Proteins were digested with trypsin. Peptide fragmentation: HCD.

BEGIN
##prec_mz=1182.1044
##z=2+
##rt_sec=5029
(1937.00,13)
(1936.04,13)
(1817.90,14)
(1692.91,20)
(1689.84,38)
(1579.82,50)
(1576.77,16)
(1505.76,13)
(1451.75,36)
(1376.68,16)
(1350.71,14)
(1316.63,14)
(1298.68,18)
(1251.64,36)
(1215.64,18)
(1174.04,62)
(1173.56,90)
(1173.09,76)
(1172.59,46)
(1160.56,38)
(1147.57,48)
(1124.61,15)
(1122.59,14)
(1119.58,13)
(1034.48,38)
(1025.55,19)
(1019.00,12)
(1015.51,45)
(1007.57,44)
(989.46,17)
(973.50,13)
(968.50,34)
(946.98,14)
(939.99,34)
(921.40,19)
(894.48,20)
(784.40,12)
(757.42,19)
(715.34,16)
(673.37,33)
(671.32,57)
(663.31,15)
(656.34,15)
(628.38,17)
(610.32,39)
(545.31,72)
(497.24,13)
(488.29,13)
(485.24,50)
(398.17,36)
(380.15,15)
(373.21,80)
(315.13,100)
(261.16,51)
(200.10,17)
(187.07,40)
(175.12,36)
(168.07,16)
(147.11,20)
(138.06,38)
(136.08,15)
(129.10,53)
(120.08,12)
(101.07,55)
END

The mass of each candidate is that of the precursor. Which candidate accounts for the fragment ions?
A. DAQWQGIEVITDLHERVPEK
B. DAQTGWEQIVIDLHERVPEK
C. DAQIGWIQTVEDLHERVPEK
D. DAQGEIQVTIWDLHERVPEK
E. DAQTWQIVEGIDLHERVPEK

C

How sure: confident
Peaks accounted for: 101.07 immonium Q | 129.10 y(1)-H2O+ | 147.11 y(1)+ | 187.07 b(2)+ | 315.13 b(3)+ | 373.21 y(3)+ | 485.24 b(5)+ | 628.38 y(5)+ | 671.32 b(6)+ | 757.42 y(6)+ | 784.40 b(7)+ | 894.48 y(7)+ | 939.99 y(15)++ | 968.50 y(16)++ | 1007.57 y(8)+ | 1122.59 y(9)+ | 1124.61 y(19)++ | 1173.09 precursor-H2O++ | 1251.64 y(10)+ | 1350.71 y(11)+ | 1451.75 y(12)+ | 1579.82 y(13)+ | 1692.91 y(14)+